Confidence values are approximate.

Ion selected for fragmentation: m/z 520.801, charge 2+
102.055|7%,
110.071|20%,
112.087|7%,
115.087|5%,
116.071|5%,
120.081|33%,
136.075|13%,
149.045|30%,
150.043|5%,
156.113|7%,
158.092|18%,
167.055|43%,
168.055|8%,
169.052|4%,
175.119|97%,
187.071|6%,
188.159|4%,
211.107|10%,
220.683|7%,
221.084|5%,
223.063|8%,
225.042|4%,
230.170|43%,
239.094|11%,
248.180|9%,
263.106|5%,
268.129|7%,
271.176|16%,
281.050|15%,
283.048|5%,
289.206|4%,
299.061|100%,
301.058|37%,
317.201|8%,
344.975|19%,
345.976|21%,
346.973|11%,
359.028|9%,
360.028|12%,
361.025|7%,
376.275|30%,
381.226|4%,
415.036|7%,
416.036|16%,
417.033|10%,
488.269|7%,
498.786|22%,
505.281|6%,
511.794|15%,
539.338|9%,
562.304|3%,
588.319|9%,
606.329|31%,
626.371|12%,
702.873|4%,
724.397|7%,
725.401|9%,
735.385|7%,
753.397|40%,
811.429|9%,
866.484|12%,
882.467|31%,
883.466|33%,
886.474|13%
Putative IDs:
#1 [TMT6plex]-SSTTFLR (confidence 0.99)
Elemental formula: C43[13C]4H78N11[15N]O14 | Monoisotopic mass: 1039.5865 Da | Protein match: Transcriptional regulator (DQK91_02595, A0A6P1ZN94) | Location: 89-95 | Organism: Oceanidesulfovibrio marinus | Precursor neutral mass: 1039.587 Da | Order not shown by the fragments: S2-T3
Peak labels:
m/z 175.119: y1
m/z 230.170: whole tag
m/z 753.397: b5
m/z 120.081: Imm-F
m/z 606.329: b4
m/z 158.092: y1-NH3
m/z 271.176: y2-NH3
m/z 511.794: precursor-H2O(2+)
m/z 866.484: b6
m/z 725.401: a5
m/z 588.319: b4-H2O
m/z 317.201: b1
m/z 112.087: Imm-R-NH3
m/z 735.385: b5-H2O
m/z 724.397: y6
m/z 505.281: b3
m/z 289.206: a1

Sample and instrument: Organism: Oceanidesulfovibrio marinus. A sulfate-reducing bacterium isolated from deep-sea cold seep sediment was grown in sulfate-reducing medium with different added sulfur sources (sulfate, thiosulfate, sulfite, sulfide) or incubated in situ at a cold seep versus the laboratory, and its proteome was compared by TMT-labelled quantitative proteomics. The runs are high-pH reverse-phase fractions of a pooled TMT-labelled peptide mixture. Sample details: run type: fraction series; strain: CS1; material: cells. The digest was prepared with trypsin. The peptide ions were fragmented by HCD; the mass spectrometer was Q Exactive Plus.